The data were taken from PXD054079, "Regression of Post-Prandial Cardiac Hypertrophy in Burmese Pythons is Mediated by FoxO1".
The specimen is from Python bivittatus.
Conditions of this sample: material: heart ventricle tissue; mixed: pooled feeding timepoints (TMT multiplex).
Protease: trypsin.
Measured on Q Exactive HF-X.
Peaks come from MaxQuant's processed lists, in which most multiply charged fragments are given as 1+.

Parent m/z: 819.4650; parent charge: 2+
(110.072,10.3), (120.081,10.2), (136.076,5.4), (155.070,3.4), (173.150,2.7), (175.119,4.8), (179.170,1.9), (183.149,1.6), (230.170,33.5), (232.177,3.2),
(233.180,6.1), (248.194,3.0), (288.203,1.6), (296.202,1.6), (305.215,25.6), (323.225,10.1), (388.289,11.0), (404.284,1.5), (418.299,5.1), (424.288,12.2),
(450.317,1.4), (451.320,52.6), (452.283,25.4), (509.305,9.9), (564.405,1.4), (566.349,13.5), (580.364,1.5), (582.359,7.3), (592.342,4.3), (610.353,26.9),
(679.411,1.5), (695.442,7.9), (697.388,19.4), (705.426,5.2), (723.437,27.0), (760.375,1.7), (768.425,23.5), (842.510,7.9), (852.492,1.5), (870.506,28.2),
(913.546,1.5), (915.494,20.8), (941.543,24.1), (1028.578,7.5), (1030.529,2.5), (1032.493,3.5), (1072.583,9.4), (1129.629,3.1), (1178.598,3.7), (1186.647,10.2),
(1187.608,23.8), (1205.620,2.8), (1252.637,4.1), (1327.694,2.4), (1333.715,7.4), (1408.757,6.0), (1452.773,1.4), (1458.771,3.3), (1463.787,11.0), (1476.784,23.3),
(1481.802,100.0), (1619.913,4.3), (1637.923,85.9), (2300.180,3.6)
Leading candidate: [TMTpro]-FGTLFAMDK[TMTpro]
Chance of being right: 99%
Molecular formula: C64[13C]14H122N12[15N]4O19S
Calculated monoisotopic mass: 1636.9144 Da
Error: +0.6 ppm
Explained intensity: 63%
From protein: Transforming growth factor-beta-induced protein ig-h3 (TGFBI, A0A9F2KUR0)
Protein positions: 480-488
Peak labels:
451.320  y1 +K[TMTpro]
566.349  y2 +D
697.388  y3 +M
768.425  y4 +A
915.494  y5 +F
1028.578  y6 +L
1129.629  y7 +T
1186.647  y8 +G
452.283  b1 +[TMTpro]-F
509.305  b2 +G
610.353  b3 +T
723.437  b4 +L
870.506  b5 +F
941.543  b6 +A
1072.583  b7 +M
1187.608  b8 +D
592.342  b3-H2O
705.426  b4-H2O
852.492  b5-H2O
424.288  a1
582.359  a3
695.442  a4
842.510  a5
913.546  a6
1637.923  parent
120.081  imm(F)
305.215  intact tag